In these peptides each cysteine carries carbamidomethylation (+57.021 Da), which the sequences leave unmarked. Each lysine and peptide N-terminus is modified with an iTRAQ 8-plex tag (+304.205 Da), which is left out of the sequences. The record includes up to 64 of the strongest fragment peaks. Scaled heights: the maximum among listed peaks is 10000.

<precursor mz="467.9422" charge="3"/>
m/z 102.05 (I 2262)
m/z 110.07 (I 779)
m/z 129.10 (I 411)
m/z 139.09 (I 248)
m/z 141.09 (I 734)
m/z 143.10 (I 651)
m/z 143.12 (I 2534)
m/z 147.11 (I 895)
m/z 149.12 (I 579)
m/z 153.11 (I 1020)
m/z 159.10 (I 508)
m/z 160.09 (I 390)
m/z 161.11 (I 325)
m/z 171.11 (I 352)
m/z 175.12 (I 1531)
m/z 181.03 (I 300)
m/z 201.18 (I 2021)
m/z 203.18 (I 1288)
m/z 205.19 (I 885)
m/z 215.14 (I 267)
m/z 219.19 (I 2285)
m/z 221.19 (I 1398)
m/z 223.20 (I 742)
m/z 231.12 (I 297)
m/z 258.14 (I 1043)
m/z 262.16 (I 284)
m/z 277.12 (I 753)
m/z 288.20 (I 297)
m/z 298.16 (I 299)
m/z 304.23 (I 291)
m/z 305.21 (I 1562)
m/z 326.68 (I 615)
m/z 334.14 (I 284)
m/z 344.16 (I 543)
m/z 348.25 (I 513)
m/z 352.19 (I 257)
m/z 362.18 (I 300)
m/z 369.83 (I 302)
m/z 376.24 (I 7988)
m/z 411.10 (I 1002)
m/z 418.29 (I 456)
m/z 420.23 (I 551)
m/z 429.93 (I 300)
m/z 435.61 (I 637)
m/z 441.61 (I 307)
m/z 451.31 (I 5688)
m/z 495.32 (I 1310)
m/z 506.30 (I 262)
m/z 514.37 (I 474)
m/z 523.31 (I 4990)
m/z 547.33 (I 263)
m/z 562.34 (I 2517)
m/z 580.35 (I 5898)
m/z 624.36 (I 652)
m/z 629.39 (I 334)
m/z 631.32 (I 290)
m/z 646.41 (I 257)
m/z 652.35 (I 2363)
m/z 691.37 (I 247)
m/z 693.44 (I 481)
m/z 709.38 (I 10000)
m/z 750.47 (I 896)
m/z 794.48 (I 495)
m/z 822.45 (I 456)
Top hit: AFEGIEK (secure)
Mods: only the fixed ones
Chemical formula: C50[13C]14H104N14[15N]2O18
Calculated mass: 1400.8125 Da
Bond coverage: 6 of 6
Observed mass: 1400.805 Da
Residues the ladder does not order: none
Peak assignments: imm. E 102.05, int(GI-CO) 143.12, int(GI) 171.11, int(FE) 277.12, tag ion 305.21, int(FEG) 334.14, a1 348.25, b1 376.24, y1 451.31, a2 495.32, b2 523.31, y2-H2O 562.34, y2 580.35, a3 624.36, b3 652.35, b4-H2O 691.37, y3 693.44, b4 709.38, y4 750.47, b5 822.45

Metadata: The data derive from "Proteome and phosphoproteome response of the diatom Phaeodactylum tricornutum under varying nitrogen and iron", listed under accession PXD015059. The sample under study is from Phaeodactylum tricornutum. Conditions of this sample: material: cells; fraction: fraction 2. MS instrument: LTQ Orbitrap Velos.